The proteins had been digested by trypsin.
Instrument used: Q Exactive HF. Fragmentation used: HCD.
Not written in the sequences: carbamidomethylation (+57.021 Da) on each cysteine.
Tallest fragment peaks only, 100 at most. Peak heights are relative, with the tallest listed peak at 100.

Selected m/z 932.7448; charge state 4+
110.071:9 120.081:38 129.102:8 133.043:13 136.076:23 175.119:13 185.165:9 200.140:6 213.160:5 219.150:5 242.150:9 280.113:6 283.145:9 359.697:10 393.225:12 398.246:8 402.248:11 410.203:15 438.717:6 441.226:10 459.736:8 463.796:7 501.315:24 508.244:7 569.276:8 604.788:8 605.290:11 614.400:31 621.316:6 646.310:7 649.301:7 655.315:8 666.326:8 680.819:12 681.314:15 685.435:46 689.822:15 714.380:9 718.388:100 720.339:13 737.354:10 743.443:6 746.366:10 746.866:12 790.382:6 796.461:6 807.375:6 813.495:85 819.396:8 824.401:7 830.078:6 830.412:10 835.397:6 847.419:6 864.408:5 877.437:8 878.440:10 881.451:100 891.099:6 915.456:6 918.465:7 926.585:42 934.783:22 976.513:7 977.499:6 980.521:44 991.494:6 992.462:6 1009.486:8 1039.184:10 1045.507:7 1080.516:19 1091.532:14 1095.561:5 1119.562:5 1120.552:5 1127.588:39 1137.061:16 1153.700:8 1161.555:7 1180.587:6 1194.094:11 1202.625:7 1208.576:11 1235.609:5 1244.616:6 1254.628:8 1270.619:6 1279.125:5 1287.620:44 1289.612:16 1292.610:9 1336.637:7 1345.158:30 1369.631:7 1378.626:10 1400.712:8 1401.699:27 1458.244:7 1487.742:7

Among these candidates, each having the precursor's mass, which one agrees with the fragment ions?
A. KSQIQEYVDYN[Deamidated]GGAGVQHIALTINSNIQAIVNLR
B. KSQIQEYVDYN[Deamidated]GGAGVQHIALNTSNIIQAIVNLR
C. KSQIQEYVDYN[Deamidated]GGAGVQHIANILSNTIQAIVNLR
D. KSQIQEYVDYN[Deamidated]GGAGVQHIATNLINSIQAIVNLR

Candidate B. Matched b and y ions by option: 18 for A, 23 for B, 18 for C and 19 for D.

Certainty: fairly confident, 95%
Annotation: 110.071 (imm H), 136.076 (imm Y), 175.119 (y1), 402.248 (y3), 463.796 (y8++), 501.315 (y4), 614.400 (y5), 685.435 (y6), 714.380 (b6), 796.461 (y7-NH3), 813.495 (y7), 830.078 (b23+++), 830.412 (b23+++ iso1), 877.437 (b7), 926.585 (y8), 934.783 (b26+++), 976.513 (b8), 1080.516 (b20++), 1091.532 (b9), 1137.061 (b21++), 1153.700 (y10), 1194.094 (b22++), 1235.609 (b23-H2O++), 1244.616 (b23++), 1279.125 (b24-H2O++), 1336.637 (b25-NH3++), 1345.158 (b25++), 1369.631 (b11), 1401.699 (b26++), 1458.244 (b27++)